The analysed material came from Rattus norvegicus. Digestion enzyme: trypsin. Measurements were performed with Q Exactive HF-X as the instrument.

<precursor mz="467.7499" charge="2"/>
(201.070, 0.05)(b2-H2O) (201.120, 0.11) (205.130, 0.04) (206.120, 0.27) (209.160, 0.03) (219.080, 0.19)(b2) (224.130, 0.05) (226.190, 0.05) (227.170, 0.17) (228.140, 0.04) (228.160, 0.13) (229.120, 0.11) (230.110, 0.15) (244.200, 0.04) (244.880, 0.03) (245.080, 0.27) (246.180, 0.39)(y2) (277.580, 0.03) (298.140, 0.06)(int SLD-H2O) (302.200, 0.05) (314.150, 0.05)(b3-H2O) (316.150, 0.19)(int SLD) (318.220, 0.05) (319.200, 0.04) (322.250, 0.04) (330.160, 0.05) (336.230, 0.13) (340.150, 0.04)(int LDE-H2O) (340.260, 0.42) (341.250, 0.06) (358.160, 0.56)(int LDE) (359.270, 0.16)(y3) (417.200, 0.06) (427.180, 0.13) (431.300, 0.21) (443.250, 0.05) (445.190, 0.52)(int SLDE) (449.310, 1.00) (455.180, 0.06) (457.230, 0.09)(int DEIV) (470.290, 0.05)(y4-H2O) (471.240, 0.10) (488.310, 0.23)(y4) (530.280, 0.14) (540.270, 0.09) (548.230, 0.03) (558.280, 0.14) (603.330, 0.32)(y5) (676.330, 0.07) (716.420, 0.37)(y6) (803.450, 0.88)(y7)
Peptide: MSLDEIVK - very high
Calculated monoisotopic mass: 933.4841 Da
Precursor mass error: +1.2 ppm
Backbone bonds with an ion: 6 of 7
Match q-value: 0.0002
Organism: Rattus norvegicus
Observed mass: 933.485 Da
Order taken from the database: V7-K8